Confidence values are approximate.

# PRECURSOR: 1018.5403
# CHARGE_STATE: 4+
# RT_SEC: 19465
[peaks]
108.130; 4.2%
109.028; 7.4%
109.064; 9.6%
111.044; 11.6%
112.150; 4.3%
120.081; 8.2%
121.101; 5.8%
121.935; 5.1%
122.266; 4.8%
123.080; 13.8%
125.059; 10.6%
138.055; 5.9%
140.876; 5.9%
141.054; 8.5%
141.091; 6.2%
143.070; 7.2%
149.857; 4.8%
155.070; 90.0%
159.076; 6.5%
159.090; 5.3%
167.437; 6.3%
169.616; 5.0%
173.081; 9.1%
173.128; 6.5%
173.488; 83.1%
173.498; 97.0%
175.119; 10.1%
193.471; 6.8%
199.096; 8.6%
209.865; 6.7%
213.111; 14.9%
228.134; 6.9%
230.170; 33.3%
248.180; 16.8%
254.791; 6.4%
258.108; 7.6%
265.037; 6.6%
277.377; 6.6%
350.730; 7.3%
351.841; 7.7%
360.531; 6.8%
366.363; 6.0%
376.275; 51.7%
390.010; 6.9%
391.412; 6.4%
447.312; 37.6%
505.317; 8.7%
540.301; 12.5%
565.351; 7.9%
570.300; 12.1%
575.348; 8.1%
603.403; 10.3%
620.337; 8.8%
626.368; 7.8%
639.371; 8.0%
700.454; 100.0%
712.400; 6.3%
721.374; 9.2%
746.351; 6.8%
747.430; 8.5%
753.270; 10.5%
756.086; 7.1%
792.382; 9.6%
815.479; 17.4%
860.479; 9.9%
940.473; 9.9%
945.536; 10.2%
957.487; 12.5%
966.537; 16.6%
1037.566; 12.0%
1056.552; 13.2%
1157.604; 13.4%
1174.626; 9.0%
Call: (tmt)-YFVSSGSVTVNADSSVQLLAEEAVTLDMLDPGVAK(tmt)
Posterior probability: 0.90
Formula: C174[13C]8H294N40[15N]2O60S
Calculated mass: 4070.1175 Da
Bonds covered: 11 of 34
Order not shown by the fragments: Y1-F2, S4-S7, V10-L26, D27-L29, G32-V33
What each peak is: 376.275 [y1], 447.312 [y2], 603.403 [y4], 700.454 [y5], 350.730 [y5^2+], 815.479 [y6], 1174.626 [y9], 540.301 [b2], 639.371 [b3], 957.487 [b7], 1056.552 [b8], 1157.604 [b9], 228.134 [int GVA], 120.081 [immonium F], 230.170 [intact tag]

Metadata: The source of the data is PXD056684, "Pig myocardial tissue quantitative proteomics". In terms of species, the sample is from Sus scrofa domesticus. Sample details: strain: Large White; material: myocardial tissue. The protein sample was treated with trypsin for digestion. Tandem mass spectra were obtained on Orbitrap Fusion by means of HCD fragmentation.